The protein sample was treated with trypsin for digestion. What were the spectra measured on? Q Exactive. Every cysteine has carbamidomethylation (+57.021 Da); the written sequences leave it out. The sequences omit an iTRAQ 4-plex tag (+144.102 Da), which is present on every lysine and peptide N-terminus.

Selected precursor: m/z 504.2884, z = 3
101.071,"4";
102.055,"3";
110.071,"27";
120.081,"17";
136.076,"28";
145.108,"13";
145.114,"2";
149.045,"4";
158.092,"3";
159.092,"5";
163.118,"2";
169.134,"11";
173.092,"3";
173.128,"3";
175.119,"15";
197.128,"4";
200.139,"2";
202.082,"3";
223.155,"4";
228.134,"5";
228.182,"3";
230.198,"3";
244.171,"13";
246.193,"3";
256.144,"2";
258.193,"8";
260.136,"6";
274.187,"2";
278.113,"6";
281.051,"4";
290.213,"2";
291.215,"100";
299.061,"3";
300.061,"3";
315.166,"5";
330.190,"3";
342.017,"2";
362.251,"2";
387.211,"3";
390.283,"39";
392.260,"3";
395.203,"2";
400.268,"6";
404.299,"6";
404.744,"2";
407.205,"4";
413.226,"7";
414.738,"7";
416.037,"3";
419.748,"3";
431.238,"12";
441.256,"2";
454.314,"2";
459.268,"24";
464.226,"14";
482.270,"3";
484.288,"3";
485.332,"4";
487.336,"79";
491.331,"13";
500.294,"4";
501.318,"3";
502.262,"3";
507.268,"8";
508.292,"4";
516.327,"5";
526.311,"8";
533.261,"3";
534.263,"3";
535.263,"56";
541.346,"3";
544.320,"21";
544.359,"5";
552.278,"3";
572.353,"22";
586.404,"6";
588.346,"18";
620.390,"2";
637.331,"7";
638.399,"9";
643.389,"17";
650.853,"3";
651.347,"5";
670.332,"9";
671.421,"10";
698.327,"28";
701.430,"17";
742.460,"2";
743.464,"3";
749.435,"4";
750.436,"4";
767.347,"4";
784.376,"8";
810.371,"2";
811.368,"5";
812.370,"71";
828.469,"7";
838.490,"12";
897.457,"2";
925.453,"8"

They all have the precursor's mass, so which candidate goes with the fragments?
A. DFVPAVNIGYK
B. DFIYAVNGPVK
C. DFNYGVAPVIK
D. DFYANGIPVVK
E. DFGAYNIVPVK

E fits best. b and y ions with a match: 3 for A, 7 for B, 4 for C, 7 for D and 12 for E.

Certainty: 99%
Fragment ions:
  291.215 y1
  487.336 y3
  812.370 b6
  535.263 b4
  390.283 y2
  698.327 b5
  136.076 immonium Y
  544.320 y9-NH3^2
  120.081 immonium F
  464.226 b3
  145.108 tag ion
  244.171 y3^2
  169.134 internal VP-CO
  670.332 a5
  507.268 a4
  925.453 b7
  784.376 a6
  586.404 y4
  260.136 b1
  278.113 internal YN
  228.134 internal NI
  407.205 b2
  197.128 internal VP
  200.139 internal NI-CO
  897.457 a7
  274.187 y1-NH3